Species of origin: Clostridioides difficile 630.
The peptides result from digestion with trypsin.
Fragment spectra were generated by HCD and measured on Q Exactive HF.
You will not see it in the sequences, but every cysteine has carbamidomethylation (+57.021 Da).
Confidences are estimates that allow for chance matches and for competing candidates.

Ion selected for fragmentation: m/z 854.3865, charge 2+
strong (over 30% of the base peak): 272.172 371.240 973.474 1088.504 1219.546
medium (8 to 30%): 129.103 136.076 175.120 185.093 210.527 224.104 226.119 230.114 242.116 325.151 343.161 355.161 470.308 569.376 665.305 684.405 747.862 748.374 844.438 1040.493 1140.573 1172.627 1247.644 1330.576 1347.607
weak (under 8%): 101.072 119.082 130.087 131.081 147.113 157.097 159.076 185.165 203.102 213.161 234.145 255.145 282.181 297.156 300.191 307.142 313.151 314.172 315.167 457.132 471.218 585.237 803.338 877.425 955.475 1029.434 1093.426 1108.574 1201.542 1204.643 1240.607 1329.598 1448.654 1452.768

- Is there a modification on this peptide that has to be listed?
  Modifications to report: none.

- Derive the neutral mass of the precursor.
  It comes to 1706.758 Da, via (m/z − 1.00728) × 2.

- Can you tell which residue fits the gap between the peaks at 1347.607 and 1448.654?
  A residue mass of 101.048, that of threonine (T), matches the observed gap of 101.047.

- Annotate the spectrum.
  175.12 y1, 272.17 y2, 371.24 y3, 470.31 y4, 569.38 y5, 684.41 y6, 844.44 y7, 973.47 y8, 1088.50 y9, 1219.55 y10, 1347.61 y11, 1448.65 y12, 159.08 b2, 255.15 y2-NH3, 955.48 y8-H2O, 1201.54 y10-H2O, 1329.60 y11-H2O, 1330.58 y11-NH3, 665.31 y11-H2O^2+, 242.12 b3-H2O, 343.16 b4-H2O, 471.22 b5-H2O, 131.08 a2, 185.09 int(TT-H2O), 203.10 int(TT), 230.11 int(TQ), 314.17 int(DVV), 101.07 imm. Q

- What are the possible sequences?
  * ASTTQMDECDVVVPR	0.99

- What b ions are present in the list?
  b2.

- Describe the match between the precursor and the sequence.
  From the calculated m/z, 854.3875, an error of -1.1 ppm follows.

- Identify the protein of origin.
  FAD-linked oxidase (CD630_11730, Q18B31), residues 336 to 350.